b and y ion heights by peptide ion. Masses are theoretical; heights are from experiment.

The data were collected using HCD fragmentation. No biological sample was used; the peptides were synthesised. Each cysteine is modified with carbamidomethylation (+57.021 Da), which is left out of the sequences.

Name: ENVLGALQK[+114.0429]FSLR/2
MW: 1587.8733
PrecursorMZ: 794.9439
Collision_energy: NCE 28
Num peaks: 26
175.119 100 y1
244.093 400 b2
288.203 60 y2
343.161 659 b3
375.235 190 y3
456.245 110 b4
513.267 40 b5
522.303 260 y4
538.814 30 y8++
567.325 70 y9++
584.304 110 b6
623.867 250 y10++
673.401 150 y11++
697.388 50 b7
730.423 30 y12++
764.441 250 y5
825.446 50 b8
892.500 430 y6
1005.584 380 y7
1067.584 60 b9
1076.621 210 y8
1133.643 999 y9
1214.653 50 b10
1246.727 390 y10
1301.685 20 b11
1345.795 40 y11

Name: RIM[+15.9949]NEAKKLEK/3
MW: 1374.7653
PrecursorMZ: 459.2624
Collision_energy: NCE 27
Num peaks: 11
147.113 333 y1
358.737 666 y6++
494.274 166 b8++
517.334 166 y4
531.271 333 b4
550.816 333 b9++
615.337 999 b10++
645.429 166 y5
660.313 500 b5
716.466 166 y6
731.350 166 b6

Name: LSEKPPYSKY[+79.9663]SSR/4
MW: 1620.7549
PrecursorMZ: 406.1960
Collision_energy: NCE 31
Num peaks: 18
175.119 70 y1
201.123 40 b2
262.151 20 y2
349.183 50 y3
360.657 40 y5++
388.841 60 y9+++
404.173 90 y6++
431.539 20 y10+++
485.705 80 y7++
503.564 50 y12+++
534.232 390 y8++
582.758 999 y9++
592.213 130 y4
646.805 80 y10++
720.308 50 y5
807.340 120 y6
970.403 60 y7
1067.456 100 y8

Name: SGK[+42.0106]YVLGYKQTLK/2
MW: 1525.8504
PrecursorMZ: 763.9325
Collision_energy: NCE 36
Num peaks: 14
145.061 10 b2
147.113 90 y1
260.197 30 y2
315.166 999 b3
361.245 60 y3
478.230 130 b4
489.303 100 y4
577.298 70 b5
617.398 100 y5
780.461 70 y6
837.483 240 y7
950.567 270 y8
1049.635 180 y9
1212.699 120 y10

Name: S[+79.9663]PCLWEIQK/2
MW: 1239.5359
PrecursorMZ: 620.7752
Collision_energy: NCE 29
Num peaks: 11
147.113 240 y1
265.058 30 b2
275.171 160 y2
388.255 150 y3
425.089 120 b3
517.298 180 y4
537.276 410 y8++
703.377 450 y5
816.461 999 y6
976.492 240 y7
1073.545 50 y8

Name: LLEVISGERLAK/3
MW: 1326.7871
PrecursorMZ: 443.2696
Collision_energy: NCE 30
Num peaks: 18
147.113 230 y1
218.150 70 y2
227.175 350 b2
331.234 20 y3
337.203 30 y6++
356.218 70 b3
380.719 240 y7++
437.261 480 y8++
455.286 30 b4
486.795 300 y9++
551.317 539 y10++
607.859 270 y11++
616.378 40 y5
673.399 270 y6
760.431 999 y7
873.515 509 y8
972.584 80 y9
1101.626 10 y10

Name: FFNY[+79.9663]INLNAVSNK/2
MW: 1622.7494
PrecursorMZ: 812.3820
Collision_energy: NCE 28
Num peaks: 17
147.113 130 y1
261.156 70 y2
295.144 310 b2
348.188 789 y3
409.187 310 b3
447.256 300 y4
518.293 310 y5
632.336 450 y6
652.217 649 b4
665.314 270 y11++
738.848 100 y12++
745.420 390 y7
765.301 140 b5
859.463 999 y8
972.547 789 y9
1215.577 310 y10
1329.620 559 y11

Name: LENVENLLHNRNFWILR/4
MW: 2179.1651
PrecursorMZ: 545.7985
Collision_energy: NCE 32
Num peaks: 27
175.119 90 y1
243.134 320 b2
288.203 20 y2
357.177 90 b3
401.287 40 y3
419.232 50 y9+++
456.245 10 b4
456.926 10 y10+++
494.621 20 y11+++
502.793 40 y7++
532.635 60 y12+++
559.815 190 y8++
575.650 110 y13+++
587.366 50 y4
608.672 170 y14+++
628.344 539 y9++
646.687 360 y15+++
684.886 420 y10++
689.701 120 y16+++
699.331 20 b6
734.435 30 y5
741.428 190 y11++
798.450 490 y12++
848.478 20 y6
862.971 999 y13++
912.505 140 y14++
969.526 20 y15++

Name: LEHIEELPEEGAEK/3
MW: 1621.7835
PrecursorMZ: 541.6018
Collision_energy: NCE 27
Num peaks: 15
147.113 20 y1
243.134 10 b2
376.185 80 b6++
380.180 999 y7++
404.214 60 y4
432.727 60 b7++
436.722 20 y8++
481.253 20 b8++
493.277 50 b4
533.257 110 y5
622.320 80 b5
662.299 140 y6
751.362 609 b6
759.352 729 y7
864.446 270 b7